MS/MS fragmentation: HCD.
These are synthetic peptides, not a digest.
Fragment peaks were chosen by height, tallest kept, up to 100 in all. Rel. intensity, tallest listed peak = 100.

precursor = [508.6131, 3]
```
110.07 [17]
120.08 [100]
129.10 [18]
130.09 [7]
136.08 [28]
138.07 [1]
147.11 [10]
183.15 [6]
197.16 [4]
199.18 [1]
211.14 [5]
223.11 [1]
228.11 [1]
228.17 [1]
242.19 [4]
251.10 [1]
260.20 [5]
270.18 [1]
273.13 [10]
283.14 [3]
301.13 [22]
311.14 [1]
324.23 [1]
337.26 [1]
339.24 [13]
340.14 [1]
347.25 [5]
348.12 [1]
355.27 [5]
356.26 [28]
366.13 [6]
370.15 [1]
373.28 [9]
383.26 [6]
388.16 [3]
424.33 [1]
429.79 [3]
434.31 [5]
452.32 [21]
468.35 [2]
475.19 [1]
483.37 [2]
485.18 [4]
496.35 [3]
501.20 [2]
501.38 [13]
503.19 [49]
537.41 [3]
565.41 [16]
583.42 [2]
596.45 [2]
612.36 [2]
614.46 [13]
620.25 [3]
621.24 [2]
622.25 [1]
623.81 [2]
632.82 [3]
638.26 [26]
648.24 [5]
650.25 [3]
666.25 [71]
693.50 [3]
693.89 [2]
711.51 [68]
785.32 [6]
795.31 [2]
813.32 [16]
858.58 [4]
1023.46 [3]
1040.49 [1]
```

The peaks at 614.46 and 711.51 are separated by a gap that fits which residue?
The step is 97.05; proline (P) has residue mass 97.05 and matches it.

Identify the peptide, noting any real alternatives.
#1 HYSDYFPLKLLK (99%)

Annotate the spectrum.
110.07 is immonium H, 120.08 is immonium F, 129.10 is y1-H2O, 130.09 is y1-NH3, 136.08 is immonium Y, 147.11 is y1, 183.15 is internal-PL-CO, 211.14 is internal-PL, 223.11 is internal-YS-CO, 242.19 is y2-H2O, 251.10 is internal-YS, 260.20 is y2, 273.13 is a2, 283.14 is internal-YF-CO, 301.13 is b2, 311.14 is internal-YF, 339.24 is internal-PLK, 348.12 is internal-YSD-H2O, 355.27 is y3-H2O, 356.26 is y6^2+, 366.13 is internal-YSD, 370.15 is b3-H2O, 373.28 is y3, 388.16 is b3, 429.79 is y7^2+, 452.32 is internal-PLKL, 468.35 is internal-LKLL, 475.19 is a4, 483.37 is y4-H2O, 485.18 is b4-H2O, 501.38 is y4, 503.19 is b4, 565.41 is internal-PLKLL, 612.36 is y10^2+, 614.46 is y5, 623.81 is b10-H2O^2+, 632.82 is b10^2+, 638.26 is a5, 648.24 is b5-H2O, 666.25 is b5, 693.89 is y11^2+, 711.51 is y6, 785.32 is a6, 795.31 is b6-H2O, 813.32 is b6, 858.58 is y7, 1023.46 is b8

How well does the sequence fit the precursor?
The calculated m/z is 508.6134, so the error is -0.6 ppm.

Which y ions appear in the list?
y1, y2, y3, y4, y5, y6, y7, y10 and y11.

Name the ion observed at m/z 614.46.
m/z 614.46 is identified as y5, representing the last 5 residues (LKLLK), charge 1+.